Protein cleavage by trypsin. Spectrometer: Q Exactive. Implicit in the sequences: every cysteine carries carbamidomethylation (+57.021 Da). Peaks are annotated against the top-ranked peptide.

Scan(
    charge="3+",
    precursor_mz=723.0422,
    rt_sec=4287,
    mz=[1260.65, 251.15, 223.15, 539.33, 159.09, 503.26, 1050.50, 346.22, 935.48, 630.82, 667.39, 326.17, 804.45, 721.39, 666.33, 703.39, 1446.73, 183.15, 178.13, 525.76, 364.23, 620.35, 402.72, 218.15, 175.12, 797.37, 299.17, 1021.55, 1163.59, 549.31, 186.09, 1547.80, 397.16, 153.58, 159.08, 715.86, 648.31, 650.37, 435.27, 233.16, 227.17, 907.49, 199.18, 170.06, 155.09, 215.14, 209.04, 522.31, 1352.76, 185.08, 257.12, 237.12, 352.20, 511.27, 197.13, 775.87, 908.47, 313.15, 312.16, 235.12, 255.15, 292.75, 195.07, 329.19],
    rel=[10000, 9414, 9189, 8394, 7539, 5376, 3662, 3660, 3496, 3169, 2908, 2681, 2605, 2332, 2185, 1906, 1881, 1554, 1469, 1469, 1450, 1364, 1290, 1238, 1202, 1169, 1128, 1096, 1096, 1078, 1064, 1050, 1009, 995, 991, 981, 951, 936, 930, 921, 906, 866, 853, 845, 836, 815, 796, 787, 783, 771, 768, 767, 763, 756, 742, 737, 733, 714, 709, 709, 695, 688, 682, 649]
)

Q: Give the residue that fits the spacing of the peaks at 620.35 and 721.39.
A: Here the gap is 101.04, a match for threonine (T) with its residue mass of 101.05.

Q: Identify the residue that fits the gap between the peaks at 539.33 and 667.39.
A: A gap of 128.06 fits glutamine (Q), residue mass 128.06.

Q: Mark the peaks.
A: 175.12 y1 +R, 329.19 y3 +GP, 539.33 y5 +PL, 667.39 y6 +Q, 804.45 y7 +H, 402.72 y7^2+, 935.48 y8 +M, 1050.50 y9 +D, 525.76 y9^2+, 1163.59 y10 +L, 1260.65 y11 +P, 630.82 y11^2+, 1446.73 y12 +W, 1547.80 y13 +T, 251.15 b2 +HL, 364.23 b3 +L, 435.27 b4 +A, 549.31 b5 +N, 620.35 b6 +A, 721.39 b7 +T, 907.49 b8 +W, 255.15 y2-NH3, 312.16 y3-NH3, 522.31 y5-NH3, 650.37 y6-NH3, 346.22 b3-H2O, 703.39 b7-H2O, 352.20 b7-H2O^2+, 223.15 a2, 186.09 int(AN), 199.18 int(LL-CO), 227.17 int(LL), 257.12 int(ANA), 299.17 int(LAN), 326.17 int(PLD), 397.16 int(MHQ), 159.09 imm W

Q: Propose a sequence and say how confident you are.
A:
* HLLANATWPLDMHQPLGPR 0.99